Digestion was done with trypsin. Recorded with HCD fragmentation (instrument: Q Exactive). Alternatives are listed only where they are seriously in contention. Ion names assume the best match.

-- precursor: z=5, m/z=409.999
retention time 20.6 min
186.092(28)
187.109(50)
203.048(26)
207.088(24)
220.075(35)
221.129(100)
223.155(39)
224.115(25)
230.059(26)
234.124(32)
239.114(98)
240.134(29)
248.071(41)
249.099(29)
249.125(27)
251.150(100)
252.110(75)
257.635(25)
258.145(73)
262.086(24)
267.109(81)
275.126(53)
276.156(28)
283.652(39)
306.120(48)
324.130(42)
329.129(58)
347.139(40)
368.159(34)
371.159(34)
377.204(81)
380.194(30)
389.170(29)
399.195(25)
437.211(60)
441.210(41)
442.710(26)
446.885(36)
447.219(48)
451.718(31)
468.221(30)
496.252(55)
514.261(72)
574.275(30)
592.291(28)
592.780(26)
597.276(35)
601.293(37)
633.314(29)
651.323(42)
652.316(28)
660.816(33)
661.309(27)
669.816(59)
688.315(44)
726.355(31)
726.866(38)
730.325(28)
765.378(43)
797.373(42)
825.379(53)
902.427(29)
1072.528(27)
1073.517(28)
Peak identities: 276.156 -> y2 +EK | 377.204 -> y3 +T | 514.261 -> y4 +H | 257.635 -> y4++ | 651.323 -> y5 +H | 765.378 -> y6 +N | 902.427 -> y7 +H | 451.718 -> y7++ | 1072.528 -> y9 +GL | 601.293 -> y10++ +E | 669.816 -> y11++ +H | 446.885 -> y11+++ | 726.355 -> y12++ +L | 249.125 -> b2 +FT | 258.145 -> y2-H2O | 496.252 -> y4-H2O | 633.314 -> y5-H2O | 442.710 -> y7-H2O++ | 592.291 -> y10-H2O++ | 592.780 -> y10-NH3++ | 660.816 -> y11-H2O++ | 661.309 -> y11-NH3++ | 221.129 -> a2 | 306.120 -> internal HEG-H2O | 324.130 -> internal HEG | 329.129 -> internal C[Carbamidomethyl]SV-H2O | 347.139 -> internal C[Carbamidomethyl]SV | 368.159 -> internal HTE | 380.194 -> internal LHE | 389.170 -> internal HNH | 447.219 -> y11+++ isotope
Candidate: FTC[Carbamidomethyl]SVLHEGLHNHHTEK (almost certain, 99%)
Molecular formula: C88H132N28O27S | Calculated monoisotopic mass: 2044.9537 Da | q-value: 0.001 | Neutral mass: 2044.959 Da | Residues the ladder does not order: F1-T2, C3-V5, G9-L10, E16-K17